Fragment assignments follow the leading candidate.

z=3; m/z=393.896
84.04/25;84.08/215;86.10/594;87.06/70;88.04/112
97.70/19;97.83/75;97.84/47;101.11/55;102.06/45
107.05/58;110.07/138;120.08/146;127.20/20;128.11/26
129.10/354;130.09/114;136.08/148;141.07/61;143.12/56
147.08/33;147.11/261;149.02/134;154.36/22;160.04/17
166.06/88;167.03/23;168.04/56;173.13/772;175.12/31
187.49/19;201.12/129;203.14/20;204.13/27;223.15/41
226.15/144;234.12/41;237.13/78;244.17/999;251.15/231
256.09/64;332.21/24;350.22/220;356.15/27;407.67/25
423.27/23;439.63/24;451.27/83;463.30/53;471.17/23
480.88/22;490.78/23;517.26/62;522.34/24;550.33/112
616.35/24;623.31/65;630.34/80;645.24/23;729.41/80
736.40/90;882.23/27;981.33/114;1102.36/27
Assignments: 147.11: y1 +K, 244.17: y2 +P, 517.26: y5 +GTD, 630.34: y6 +I, 729.41: y7 +V, 201.12: b2 +SL, 451.27: b4 +IH, 550.33: b5 +V, 332.21: b6^2 +I, 129.10: y1-H2O, 130.09: y1-NH3, 226.15: y2-H2O, 173.13: a2, 423.27: a4, 522.34: a5, 223.15: internal-IH-CO, 237.13: internal-HV, 251.15: internal-IH, 350.22: internal-IHV, 463.30: internal-LIHV, 84.08: imm(K-NH3), 86.10: imm(L/I), 88.04: imm(D), 101.11: imm(K), 110.07: imm(H)
Suggested sequence: SLIHVIGTDPK (near certain, 99%)
Modified residues: none
Molecular formula: C53H90N14O16
Monoisotopic mass: 1178.6659 Da
Protein: prolyl oligopeptidase (SAMN05444388_102614, A0A1M5JMP6)
Species: Flavobacterium johnsoniae
Neutral mass: 1178.666 Da
Order not fixed by the main ion series: S1-L2, I3-H4, G7-D9

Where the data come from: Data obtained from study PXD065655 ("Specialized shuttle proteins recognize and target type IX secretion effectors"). The sample derives from Flavobacterium johnsoniae. Conditions of this sample: strain: CJ1827 (streptomycin-resistant derivative of ATCC 17061); material: cell lysate; medium: Casitone Yeast Extract (CYE); extract: anti-GFP co-immunoprecipitation after DSSO cross-linking. The proteins had been digested by trypsin. MS used: Q Exactive Plus. Fragments with a clear isotope pattern were recalculated as singly charged ions.